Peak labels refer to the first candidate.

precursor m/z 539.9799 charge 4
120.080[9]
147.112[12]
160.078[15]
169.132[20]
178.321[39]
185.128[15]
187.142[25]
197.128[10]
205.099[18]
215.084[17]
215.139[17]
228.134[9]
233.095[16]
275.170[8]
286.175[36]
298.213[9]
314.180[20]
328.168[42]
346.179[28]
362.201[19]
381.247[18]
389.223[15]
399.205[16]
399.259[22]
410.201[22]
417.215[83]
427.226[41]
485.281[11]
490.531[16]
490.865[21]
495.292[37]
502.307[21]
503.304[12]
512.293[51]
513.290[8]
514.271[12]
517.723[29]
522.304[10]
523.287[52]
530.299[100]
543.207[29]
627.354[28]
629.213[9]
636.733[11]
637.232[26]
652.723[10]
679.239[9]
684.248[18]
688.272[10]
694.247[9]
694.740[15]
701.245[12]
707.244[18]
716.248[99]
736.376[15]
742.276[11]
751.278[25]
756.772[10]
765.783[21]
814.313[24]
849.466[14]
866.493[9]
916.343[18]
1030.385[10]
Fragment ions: 147.11: y1 +K, 275.17: y3 +GA, 362.20: y4 +S, 716.25: y13 2+, 765.78: y14 2+ +V, 814.31: y15 2+ +P, 233.10: b2 +MT, 346.18: b3 +L, 417.22: b4 +A, 530.30: b5 +L, 627.35: b6 +P, 684.25: y13-CH4SO 2+, 707.24: y13-H2O 2+, 756.77: y14-H2O 2+, 215.08: b2-H2O, 328.17: b3-H2O, 399.21: b4-H2O, 512.29: b5-H2O, 205.10: a2, 389.22: a4, 502.31: a5, 169.13: int. PV-CO, 185.13: int. LA, 187.14: int. TL-CO, 197.13: int. PV, 215.14: int. TL, 228.13: int. VGA, 286.18: int. TLA, 298.21: int. LAL, 381.25: int. ALPV, 399.26: int. TLAL
Candidate sequences:
#1 MTLALPVGAVM(+15.99)NC(+125.05)ADNSGAK and an iron(III) ion in place of three protons (+52.911 Da), position not fixed by the fragments (low, 40%)
Measured neutral mass: 2155.890 Da

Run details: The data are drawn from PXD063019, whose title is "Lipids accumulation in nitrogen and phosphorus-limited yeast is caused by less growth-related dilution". The study covers Yarrowia lipolytica and Rhodotorula toruloides. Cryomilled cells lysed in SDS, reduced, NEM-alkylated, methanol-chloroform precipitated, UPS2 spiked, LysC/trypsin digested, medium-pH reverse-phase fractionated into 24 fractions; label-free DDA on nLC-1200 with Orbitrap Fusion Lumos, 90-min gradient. Enzymatic digestion was performed using trypsin. Peptide fragmentation: HCD.